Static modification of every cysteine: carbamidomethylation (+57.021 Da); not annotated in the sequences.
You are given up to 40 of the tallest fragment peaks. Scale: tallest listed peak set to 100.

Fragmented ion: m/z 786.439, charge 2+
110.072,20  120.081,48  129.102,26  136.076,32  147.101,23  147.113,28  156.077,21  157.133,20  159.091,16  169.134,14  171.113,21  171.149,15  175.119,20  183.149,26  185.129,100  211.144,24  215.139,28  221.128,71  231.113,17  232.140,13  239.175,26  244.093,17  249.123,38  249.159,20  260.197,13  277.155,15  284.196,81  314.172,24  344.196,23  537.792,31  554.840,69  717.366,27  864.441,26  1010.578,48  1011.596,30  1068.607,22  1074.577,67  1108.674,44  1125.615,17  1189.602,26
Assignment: LAVVDPLFGM(ox)QPIR (confidence 0.99)
PTMs: oxidation on M10; Molecular formula: C72H118N18O19S; Calculated mass: 1570.8541 Da; Explained intensity: 42%; Precursor neutral mass: 1570.863 Da; Residues whose order the peaks leave open: L1-A2, P6-L7, G9-I13
Fragment assignments: 120.081 (imm(F)), 157.133 (a2), 175.119 (y1), 185.129 (b2), 284.196 (b3), 314.172 (internal VVD), 537.792 (y9^2), 717.366 (y6), 864.441 (y7), 1010.578 (y9-CH4SO), 1074.577 (y9), 1189.602 (y10)

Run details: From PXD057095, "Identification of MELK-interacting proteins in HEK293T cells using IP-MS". The sample was sourced from Homo sapiens. Conditions of this sample: strain: HEK293T; material: cell lysate; extract: anti-FLAG immunoprecipitate, 3×FLAG peptide eluate; time: 48 h after transfection. The proteins had been digested by trypsin. Note that the data were acquired on Q Exactive HF with HCD fragmentation.